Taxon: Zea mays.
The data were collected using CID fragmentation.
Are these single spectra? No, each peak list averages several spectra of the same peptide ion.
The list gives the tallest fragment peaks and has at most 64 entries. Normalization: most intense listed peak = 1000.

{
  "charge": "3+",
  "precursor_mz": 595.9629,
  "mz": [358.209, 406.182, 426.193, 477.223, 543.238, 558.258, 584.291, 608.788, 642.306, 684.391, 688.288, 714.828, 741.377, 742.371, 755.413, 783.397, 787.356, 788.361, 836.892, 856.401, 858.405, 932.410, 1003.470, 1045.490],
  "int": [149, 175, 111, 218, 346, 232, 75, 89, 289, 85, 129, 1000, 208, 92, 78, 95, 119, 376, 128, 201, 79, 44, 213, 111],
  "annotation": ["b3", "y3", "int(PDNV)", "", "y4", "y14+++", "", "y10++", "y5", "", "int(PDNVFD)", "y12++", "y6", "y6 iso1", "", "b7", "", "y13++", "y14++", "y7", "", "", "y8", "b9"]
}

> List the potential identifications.
1) LPFPDNVFDVVHC(cam)AR	99%